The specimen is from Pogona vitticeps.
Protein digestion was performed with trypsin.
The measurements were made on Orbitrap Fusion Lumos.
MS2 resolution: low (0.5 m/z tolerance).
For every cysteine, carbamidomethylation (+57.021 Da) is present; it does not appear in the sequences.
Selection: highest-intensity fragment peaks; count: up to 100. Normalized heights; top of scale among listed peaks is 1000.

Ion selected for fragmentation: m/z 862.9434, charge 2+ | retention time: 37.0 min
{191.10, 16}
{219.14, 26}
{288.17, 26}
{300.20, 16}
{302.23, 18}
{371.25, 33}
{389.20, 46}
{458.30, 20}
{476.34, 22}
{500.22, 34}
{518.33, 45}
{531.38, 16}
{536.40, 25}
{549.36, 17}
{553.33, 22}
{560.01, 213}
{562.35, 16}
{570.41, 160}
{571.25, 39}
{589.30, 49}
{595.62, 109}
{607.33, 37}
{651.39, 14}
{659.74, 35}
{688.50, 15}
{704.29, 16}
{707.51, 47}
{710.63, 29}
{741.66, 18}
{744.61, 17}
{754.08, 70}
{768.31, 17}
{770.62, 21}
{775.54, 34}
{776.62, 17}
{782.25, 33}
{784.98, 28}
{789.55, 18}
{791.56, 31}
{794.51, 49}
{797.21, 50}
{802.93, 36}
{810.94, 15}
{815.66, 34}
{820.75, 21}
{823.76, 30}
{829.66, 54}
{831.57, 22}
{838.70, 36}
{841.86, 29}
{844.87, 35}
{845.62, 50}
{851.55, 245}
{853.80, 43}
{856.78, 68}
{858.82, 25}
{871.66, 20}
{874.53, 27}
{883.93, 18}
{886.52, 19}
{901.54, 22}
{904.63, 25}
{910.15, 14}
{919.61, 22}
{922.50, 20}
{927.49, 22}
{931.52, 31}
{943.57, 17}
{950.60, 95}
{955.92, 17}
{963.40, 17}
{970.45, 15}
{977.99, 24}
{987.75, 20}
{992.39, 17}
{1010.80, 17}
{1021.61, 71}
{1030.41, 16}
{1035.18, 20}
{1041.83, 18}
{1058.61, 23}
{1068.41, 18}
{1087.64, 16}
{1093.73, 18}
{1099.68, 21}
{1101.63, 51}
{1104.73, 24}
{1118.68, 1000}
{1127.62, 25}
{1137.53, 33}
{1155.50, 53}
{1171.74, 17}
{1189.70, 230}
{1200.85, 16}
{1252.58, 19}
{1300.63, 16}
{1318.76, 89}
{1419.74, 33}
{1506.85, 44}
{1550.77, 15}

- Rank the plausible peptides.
  SMSTEAPAVGSHPGKLR (confident, 99%)

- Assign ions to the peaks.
  1118.68 (y11+); 851.55 (y8+); 1189.70 (y12+); 560.01 (y11++); 570.41 (y5+); 595.62 (y12++); 950.60 (y9+); 1318.76 (y13+); 1021.61 (y10+); 754.08 (y15++); 1155.50 (b12+); 1101.63 (y11-NH3+); 794.51 (y7+); 589.30 (b6-H2O+); 707.51 (y6+); 389.20 (b4-H2O+); 518.33 (b5-H2O+); 1506.85 (y15+); 571.25 (y5+ 13C); 607.33 (b6+); 1137.53 (b12-H2O+); 931.52 (b10+); 874.53 (b9+); 219.14 (b2+); 1127.62 (a12+); 553.33 (y5-NH3+); 1252.58 (b13+); 1550.77 (b16+)

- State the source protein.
  Drebrin-like protein isoform X1 (DBNL, A0A6J0UGD5), residues 300 to 316.